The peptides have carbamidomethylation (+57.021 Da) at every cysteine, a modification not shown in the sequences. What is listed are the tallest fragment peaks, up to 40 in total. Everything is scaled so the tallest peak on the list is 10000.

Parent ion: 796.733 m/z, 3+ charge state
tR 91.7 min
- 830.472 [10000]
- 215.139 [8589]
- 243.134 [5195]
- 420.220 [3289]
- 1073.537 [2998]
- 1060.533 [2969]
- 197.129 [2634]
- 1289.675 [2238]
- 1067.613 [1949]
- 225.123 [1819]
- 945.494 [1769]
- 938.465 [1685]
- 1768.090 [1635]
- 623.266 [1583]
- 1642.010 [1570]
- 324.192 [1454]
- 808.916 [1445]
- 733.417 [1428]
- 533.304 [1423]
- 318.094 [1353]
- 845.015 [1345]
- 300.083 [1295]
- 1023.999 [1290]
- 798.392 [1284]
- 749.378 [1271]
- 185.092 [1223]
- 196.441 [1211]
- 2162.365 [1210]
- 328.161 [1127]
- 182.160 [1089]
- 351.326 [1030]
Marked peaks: y4+ (420.220), y5+ +I (533.304), y7+ +SL (733.417), y8+ +P (830.472), y9+ +D (945.494), y10+ +D (1060.533), y12+ +TK (1289.675), y15++ +NNV (808.916), y19++ (1023.999), y20++ +V (1073.537), b2+ +EL (243.134), b2-H2O+ (225.123), b3-H2O+ (324.192), a2+ (215.139), internal PS (185.092), internal DDS-H2O (300.083), internal DDS (318.094), internal NNV (328.161)
Putative IDs:
1) ELVDDSINNVTKDDPSLITSGR (90%)
Theoretical neutral mass: 2387.1816 Da; Explained intensity: 72%; Bonds covered: 10 of 21; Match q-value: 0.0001; Source protein: Protein-L-isoaspartate(D-aspartate) O-methyltransferase (PCMT1, A0A671V9N5); Protein positions: 191-212; Protein's organism: Sparus aurata

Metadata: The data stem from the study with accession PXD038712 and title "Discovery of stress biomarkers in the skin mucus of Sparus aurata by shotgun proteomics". This one is from Sparus aurata. Conditions of this sample: material: skin mucus; treatment: hypoxia. Digestion was done with trypsin. For these measurements the instrument was Q Exactive.